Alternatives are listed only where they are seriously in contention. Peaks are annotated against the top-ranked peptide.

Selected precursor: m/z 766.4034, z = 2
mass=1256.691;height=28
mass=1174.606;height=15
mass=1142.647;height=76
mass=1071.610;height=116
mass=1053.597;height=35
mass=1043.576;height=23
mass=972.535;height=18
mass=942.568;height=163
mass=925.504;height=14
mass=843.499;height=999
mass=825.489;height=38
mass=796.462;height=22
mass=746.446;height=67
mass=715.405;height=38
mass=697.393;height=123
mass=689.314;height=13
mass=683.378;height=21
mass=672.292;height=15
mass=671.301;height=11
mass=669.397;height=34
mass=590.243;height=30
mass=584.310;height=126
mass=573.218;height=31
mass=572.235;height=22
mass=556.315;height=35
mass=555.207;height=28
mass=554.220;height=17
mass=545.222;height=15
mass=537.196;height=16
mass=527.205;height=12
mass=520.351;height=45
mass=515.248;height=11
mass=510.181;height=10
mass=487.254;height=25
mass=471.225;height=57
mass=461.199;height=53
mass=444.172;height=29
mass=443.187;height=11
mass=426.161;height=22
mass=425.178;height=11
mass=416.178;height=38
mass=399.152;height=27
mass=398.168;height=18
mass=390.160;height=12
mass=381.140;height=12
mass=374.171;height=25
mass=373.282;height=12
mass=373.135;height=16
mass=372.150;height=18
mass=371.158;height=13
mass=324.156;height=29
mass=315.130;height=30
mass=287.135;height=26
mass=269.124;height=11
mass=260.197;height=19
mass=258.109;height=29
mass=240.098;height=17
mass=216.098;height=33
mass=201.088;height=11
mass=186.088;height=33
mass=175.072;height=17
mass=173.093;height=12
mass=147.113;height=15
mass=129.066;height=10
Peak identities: 147.113 y1 +K, 260.197 y2 +I, 373.282 y3 +L, 520.351 y4 +F, 746.446 y6 +PE, 843.499 y7 +P, 942.568 y8 +V, 1071.610 y9 +E, 1142.647 y10 +A, 1256.691 y11 +N, 175.072 b2 +SS, 390.160 b4 +TN, 461.199 b5 +A, 590.243 b6 +E, 689.314 b7 +V, 825.489 y7-H2O, 1053.597 y9-H2O, 258.109 b3-H2O, 372.150 b4-H2O, 373.135 b4-NH3, 443.187 b5-H2O, 444.172 b5-NH3, 572.235 b6-H2O, 573.218 b6-NH3, 671.301 b7-H2O, 173.093 int AE-CO, 186.088 int NA, 201.088 int AE, 216.098 int TN, 269.124 int TNA-H2O, 287.135 int TNA, 315.130 int NAE, 324.156 int PPE, 374.171 int PEF, 416.178 int TNAE, 471.225 int PPEF, 487.254 int PEFL, 584.310 int PPEFL, 697.393 int PPEFLI
First choice: SSTNAEVPPEFLIK
Assignment confidence: very strong
PTMs: none; Elemental formula: C69H110N16O23; Precursor mass error: -0.5 ppm; Backbone bonds with an ion: 11 of 13; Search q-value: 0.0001; Source protein: eIF-4F 25 kDa subunit (LOC113502271, A0A7E5WFT9); Neutral mass: 1530.792 Da

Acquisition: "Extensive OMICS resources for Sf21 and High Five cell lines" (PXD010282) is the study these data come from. Organisms in this study: Spodoptera frugiperda and Trichoplusia ni. Conditions of this sample: strain: High Five; material: cells; extract: tryptic peptides, high pH reversed-phase prefractionated; method: MaxQuant Andromeda peak list, HCD FTMS. The proteins underwent trypsin digestion. Fragment m/z values are singly charged equivalents where a charge could be assigned, and as recorded otherwise.